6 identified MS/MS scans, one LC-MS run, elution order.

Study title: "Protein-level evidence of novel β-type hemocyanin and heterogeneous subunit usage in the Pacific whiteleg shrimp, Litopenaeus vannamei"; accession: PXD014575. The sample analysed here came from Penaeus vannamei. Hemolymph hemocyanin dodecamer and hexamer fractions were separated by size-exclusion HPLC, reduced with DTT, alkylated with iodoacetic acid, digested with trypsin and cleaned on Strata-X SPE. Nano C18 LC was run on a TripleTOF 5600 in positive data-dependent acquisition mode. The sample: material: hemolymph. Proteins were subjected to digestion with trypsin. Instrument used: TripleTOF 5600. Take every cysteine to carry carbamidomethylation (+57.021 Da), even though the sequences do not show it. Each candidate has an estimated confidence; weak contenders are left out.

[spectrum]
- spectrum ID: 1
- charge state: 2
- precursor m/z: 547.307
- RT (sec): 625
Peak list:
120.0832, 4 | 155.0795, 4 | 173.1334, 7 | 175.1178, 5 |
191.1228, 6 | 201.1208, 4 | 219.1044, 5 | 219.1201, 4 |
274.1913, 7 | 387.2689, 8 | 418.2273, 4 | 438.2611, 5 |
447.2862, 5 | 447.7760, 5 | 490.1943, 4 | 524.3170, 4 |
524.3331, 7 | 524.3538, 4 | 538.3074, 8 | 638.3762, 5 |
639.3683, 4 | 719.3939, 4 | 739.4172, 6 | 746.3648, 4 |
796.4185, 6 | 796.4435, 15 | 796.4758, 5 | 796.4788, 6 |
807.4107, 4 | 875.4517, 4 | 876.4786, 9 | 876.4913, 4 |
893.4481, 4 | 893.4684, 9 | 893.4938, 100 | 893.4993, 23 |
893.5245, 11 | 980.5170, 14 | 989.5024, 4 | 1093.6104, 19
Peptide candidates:
- LSPGTNHIVR - confident
Explained intensity: 59% | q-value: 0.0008 | Residues whose order the peaks leave open: none
Assigned peaks: 155.0795 = internal PG, 175.1178 = y1, 201.1208 = b2, 274.1913 = y2, 387.2689 = y3, 524.3331 = y4, 538.3074 = precursor-18^2+, 638.3762 = y5, 739.4172 = y6, 796.4435 = y7, 876.4786 = y8-17, 893.4938 = y8, 980.5170 = y9, 1093.6104 = precursor

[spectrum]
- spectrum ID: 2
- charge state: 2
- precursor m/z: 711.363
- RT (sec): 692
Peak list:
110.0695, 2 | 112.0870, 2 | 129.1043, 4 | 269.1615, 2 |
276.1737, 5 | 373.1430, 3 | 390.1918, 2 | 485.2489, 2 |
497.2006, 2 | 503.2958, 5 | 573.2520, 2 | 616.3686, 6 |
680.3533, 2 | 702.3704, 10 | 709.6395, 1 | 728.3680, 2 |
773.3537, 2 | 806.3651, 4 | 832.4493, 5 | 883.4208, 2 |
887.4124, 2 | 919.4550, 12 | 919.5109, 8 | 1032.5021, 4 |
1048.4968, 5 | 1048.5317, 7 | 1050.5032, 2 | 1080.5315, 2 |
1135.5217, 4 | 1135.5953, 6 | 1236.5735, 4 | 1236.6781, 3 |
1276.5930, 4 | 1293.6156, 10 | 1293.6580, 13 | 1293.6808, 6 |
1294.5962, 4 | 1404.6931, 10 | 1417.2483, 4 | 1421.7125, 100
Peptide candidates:
- KGTSESSEILNTR - confident
Explained intensity: 27% | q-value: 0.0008 | Residues whose order the peaks leave open: G2-S4, E5-S6, S7-E8, N11-R13
Assigned peaks: 112.0870 = R-17 immonium, 269.1615 = b3-18, 503.2958 = y4, 573.2520 = b6-17, 616.3686 = y5, 702.3704 = precursor-18^2+, 806.3651 = b8, 832.4493 = y7, 919.4550 = b9, 1032.5021 = b10, 1048.5317 = y9, 1276.5930 = y12-17, 1293.6156 = y12

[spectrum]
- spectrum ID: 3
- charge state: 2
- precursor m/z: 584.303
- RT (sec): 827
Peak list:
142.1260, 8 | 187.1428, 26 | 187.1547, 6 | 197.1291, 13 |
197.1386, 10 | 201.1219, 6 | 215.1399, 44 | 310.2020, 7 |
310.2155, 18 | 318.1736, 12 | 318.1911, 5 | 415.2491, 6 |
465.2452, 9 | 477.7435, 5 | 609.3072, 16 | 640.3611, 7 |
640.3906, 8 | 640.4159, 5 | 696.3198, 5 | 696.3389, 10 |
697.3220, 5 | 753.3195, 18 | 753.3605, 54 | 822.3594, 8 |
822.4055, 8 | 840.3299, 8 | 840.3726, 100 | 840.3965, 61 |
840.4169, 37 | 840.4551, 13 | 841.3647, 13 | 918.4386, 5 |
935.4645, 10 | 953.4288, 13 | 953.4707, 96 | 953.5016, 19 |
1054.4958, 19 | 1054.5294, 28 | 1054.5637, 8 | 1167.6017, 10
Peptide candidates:
- ITISGSGSFGNK - confident
Explained intensity: 56% | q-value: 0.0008 | Residues whose order the peaks leave open: G7-S8, G10-K12
Assigned peaks: 187.1428 = a2, 197.1291 = b2-18, 215.1399 = b2, 310.2155 = b3-18, 318.1736 = y3, 415.2491 = b4, 465.2452 = y4, 609.3072 = y6, 696.3389 = y7, 753.3605 = y8, 822.3594 = y9-18, 840.3965 = y9, 935.4645 = y10-18, 953.4707 = y10, 1054.5294 = y11, 1167.6017 = precursor

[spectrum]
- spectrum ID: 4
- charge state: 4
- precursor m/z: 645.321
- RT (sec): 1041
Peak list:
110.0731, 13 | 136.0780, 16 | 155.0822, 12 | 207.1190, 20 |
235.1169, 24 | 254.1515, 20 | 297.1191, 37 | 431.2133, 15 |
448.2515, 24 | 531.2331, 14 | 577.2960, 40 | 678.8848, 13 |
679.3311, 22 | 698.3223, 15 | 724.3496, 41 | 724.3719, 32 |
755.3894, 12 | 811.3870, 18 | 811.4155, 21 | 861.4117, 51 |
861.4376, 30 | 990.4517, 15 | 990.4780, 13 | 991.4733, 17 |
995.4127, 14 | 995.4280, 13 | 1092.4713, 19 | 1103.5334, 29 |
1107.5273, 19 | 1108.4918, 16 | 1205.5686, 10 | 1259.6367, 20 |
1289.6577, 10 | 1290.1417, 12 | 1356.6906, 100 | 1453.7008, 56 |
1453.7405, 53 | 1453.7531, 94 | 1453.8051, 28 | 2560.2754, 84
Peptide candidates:
- QADPHGKYDLPPGVLEHFETATR - probable
Explained intensity: 54% | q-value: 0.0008 | Residues whose order the peaks leave open: Q1-D3, P4-L10, G13-V14, T20-R23
Assigned peaks: 110.0731 = H immonium, 136.0780 = Y immonium, 155.0822 = internal PG, 235.1169 = internal PH, 254.1515 = internal PGV, 297.1191 = b3-18, 431.2133 = y7^2+, 448.2515 = y4, 531.2331 = b5-18, 577.2960 = y5, 698.3223 = internal PHGKYD, 724.3719 = y6, 755.3894 = y20^3+, 861.4117 = y7, 990.4517 = y8, 995.4280 = b9-17, 1103.5334 = y9, 1107.5273 = b10-18, 1108.4918 = b10-17, 1205.5686 = b11-17, 1259.6367 = y11, 1356.6906 = y12, 1453.7405 = y13

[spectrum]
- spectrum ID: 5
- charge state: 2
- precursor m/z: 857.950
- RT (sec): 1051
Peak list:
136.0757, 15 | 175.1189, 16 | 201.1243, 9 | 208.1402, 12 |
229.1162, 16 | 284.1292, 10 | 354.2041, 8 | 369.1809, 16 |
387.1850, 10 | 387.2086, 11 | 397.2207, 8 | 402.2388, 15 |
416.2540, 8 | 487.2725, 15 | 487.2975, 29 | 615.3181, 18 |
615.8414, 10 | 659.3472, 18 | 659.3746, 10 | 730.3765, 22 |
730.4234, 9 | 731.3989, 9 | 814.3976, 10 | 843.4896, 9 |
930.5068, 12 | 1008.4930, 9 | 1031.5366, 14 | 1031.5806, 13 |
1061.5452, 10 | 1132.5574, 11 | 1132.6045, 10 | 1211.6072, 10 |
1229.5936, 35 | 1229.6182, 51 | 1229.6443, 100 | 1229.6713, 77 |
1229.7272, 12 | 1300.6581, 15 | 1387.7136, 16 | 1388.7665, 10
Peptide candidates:
- LDVSAPTTSLAGDALQR - confident
Explained intensity: 42% | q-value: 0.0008 | Residues whose order the peaks leave open: L1-D2, S4-A5, S9-L10, G12-D13, L15-Q16
Assigned peaks: 175.1189 = y1, 201.1243 = a2, 229.1162 = b2, 387.1850 = internal PTTS, 416.2540 = y3, 487.2975 = y4, 615.3181 = y12^2+, 659.3472 = y6, 730.3765 = y7, 930.5068 = y9, 1031.5366 = y10, 1132.6045 = y11, 1229.6443 = y12, 1387.7136 = y14

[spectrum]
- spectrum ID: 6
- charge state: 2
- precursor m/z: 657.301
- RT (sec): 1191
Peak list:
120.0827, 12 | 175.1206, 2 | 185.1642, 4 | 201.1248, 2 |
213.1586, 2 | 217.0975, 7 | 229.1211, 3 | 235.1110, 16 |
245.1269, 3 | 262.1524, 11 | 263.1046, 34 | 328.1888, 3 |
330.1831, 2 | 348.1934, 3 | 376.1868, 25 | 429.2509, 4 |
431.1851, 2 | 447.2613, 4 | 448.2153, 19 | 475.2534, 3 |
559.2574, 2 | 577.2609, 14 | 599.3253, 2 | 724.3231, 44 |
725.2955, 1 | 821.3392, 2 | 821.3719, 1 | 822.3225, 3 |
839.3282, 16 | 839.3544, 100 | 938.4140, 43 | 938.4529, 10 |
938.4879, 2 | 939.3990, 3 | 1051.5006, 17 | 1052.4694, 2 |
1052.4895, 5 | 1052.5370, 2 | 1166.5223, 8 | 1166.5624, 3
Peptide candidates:
- FDLVDFEGESR - confident
Explained intensity: 85% | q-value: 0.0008 | Residues whose order the peaks leave open: G8-E9
Assigned peaks: 120.0827 = F immonium, 175.1206 = y1, 185.1642 = internal LV-28, 213.1586 = internal LV, 235.1110 = a2, 245.1269 = y2-17, 262.1524 = y2, 263.1046 = b2, 328.1888 = internal DLV, 348.1934 = a3, 376.1868 = b3, 431.1851 = y4-17, 447.2613 = a4, 448.2153 = y4, 475.2534 = b4, 559.2574 = y5-18, 577.2609 = y5, 724.3231 = y6, 821.3392 = y7-18, 822.3225 = y7-17, 839.3544 = y7, 938.4140 = y8, 1051.5006 = y9, 1052.4694 = b9, 1166.5223 = y10